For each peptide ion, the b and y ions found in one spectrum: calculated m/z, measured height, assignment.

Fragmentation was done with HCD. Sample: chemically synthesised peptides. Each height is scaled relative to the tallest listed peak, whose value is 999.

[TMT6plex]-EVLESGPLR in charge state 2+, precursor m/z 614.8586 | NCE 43
175.119 [999] y1
359.213 [519] b1
442.277 [60] y4
458.281 [340] b2
529.309 [250] y5
571.365 [310] b3
658.352 [120] y6
700.408 [300] b4
771.436 [100] y7
787.440 [100] b5
844.461 [320] b6
870.504 [220] y8
1054.598 [60] b8

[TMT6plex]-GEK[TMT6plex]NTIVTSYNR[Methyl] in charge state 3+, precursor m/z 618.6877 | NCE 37
189.135 [999] y1
287.192 [120] b1
387.250 [70] b3²⁺
416.234 [190] b2
444.271 [200] b4²⁺
494.795 [659] b5²⁺
551.337 [799] b6²⁺
553.273 [130] y4
600.871 [509] b7²⁺
651.395 [280] b8²⁺
654.321 [250] y5
694.911 [390] b9²⁺
719.914 [130] y10²⁺
753.389 [529] y6
776.443 [140] b10²⁺
833.464 [300] b11²⁺
866.473 [190] y7
967.521 [120] y8
1081.564 [230] y9

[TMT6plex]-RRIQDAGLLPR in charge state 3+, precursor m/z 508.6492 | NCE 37
175.119 [999] y1
272.172 [200] y2
385.256 [80] y3
386.271 [60] b1
392.261 [80] b4²⁺
435.246 [60] y8²⁺
449.775 [430] b5²⁺
485.293 [40] b6²⁺
498.340 [60] y4
513.804 [300] b7²⁺
555.361 [230] y5
570.346 [509] b8²⁺
626.398 [759] y6
626.888 [330] b9²⁺
741.425 [180] y7
869.484 [100] y8
982.568 [80] y9

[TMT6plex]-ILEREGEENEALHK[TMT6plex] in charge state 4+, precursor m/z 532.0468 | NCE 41
257.171 [759] y2²⁺
313.713 [70] y3²⁺
343.254 [130] b1
349.232 [20] y4²⁺
371.245 [60] b4²⁺
376.276 [999] y1
435.766 [40] b5²⁺
456.338 [80] b2
464.277 [40] b6²⁺
513.335 [769] y2
528.798 [210] b7²⁺
585.381 [80] b3
593.319 [410] b8²⁺
626.419 [150] y3
628.328 [30] y9²⁺
650.341 [739] b9²⁺
692.849 [20] y10²⁺
697.456 [50] y4
714.862 [859] b10²⁺
750.381 [340] b11²⁺
806.923 [40] b12²⁺
1056.589 [10] b7
1185.631 [20] b8
1299.674 [30] b9
1428.717 [40] b10
1499.754 [20] b11

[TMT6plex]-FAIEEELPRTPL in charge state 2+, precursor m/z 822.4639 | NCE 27
229.155 [280] y2
330.202 [70] y3
377.239 [430] b1
448.276 [410] b2
486.303 [80] y4
561.360 [440] b3
583.356 [649] y5
657.866 [639] b9²⁺
690.402 [420] b4
696.440 [739] y6
708.390 [999] b10²⁺
756.917 [80] b11²⁺
819.445 [490] b5
825.483 [460] y7
948.488 [639] b6
954.525 [370] y8
1061.572 [649] b7
1083.568 [290] y9
1196.652 [180] y10
1267.689 [380] y11
1415.773 [90] b10